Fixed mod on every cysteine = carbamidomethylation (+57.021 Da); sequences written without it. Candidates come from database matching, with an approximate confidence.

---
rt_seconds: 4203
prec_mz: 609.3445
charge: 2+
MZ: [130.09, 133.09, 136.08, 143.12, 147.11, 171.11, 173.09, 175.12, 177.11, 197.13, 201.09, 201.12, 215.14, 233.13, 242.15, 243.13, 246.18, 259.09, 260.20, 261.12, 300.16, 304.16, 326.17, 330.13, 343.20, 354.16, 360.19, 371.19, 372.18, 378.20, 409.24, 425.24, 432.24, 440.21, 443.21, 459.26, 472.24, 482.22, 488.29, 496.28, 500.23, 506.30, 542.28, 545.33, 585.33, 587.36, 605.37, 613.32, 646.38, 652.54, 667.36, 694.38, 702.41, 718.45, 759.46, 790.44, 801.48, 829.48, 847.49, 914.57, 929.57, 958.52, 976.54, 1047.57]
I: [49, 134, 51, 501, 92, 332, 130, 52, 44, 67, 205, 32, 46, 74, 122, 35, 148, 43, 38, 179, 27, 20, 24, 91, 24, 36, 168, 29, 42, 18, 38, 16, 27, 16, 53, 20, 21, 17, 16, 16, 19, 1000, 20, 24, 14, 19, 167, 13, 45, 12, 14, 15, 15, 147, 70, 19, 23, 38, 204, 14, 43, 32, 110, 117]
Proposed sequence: unknown
Measured neutral mass: 1216.674 Da

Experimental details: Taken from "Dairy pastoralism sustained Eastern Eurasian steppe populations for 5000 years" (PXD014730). Ancient dental calculus from individuals at archaeological sites in the Eastern Eurasian steppe was analysed by shotgun proteomics to detect dietary milk proteins. The aim was to date the onset of ruminant and horse dairying across about 5000 years. Recorded for this sample: organism: Homo sapiens (ancient); material: dental calculus; extract: demineralized, SP3 protein extraction. The proteins had been digested by trypsin. The experiment used Q Exactive as its mass spectrometer.